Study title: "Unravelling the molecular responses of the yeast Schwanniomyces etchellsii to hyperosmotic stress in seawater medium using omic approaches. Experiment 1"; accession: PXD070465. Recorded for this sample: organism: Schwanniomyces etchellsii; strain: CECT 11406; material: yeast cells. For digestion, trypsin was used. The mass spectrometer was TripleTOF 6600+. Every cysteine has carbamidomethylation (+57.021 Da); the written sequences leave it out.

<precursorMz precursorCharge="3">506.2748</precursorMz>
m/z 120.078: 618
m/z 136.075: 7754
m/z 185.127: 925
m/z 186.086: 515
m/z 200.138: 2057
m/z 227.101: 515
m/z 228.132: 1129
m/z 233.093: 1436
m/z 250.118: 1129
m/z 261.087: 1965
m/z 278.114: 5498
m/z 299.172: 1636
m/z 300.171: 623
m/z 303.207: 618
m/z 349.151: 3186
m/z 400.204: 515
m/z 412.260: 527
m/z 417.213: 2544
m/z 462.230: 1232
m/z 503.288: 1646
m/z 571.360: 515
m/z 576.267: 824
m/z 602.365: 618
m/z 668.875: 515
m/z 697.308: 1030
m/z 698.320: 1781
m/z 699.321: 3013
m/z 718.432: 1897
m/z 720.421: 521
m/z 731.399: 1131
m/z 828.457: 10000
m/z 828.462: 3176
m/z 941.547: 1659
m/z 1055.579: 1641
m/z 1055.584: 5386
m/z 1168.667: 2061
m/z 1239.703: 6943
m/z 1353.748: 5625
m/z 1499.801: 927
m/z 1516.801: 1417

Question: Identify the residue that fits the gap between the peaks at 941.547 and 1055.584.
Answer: A difference of 114.037 is observed; it matches asparagine (N), residue mass 114.043.

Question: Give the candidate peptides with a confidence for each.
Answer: YNAINLPEVAEKR
Reliability: 0.99
Alternatives: none in contention

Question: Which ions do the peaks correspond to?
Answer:
828.457 y7
136.075 imm Y
1239.703 y11
1353.748 y12
278.114 b2
1055.584 y9
349.151 b3
1168.667 y10
200.138 internal IN-CO
261.087 b2-NH3
941.547 y8
503.288 y4
299.172 internal NAI
1516.801 precursor
462.230 b4
731.399 y6
228.132 internal IN
250.118 a2
185.127 internal AI
602.365 y5
186.086 internal NA
227.101 internal PE

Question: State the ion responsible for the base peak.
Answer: The ion y7 gives the peak at m/z 828.457; it corresponds to the last 7 residues (PEVAEKR), charge 1+.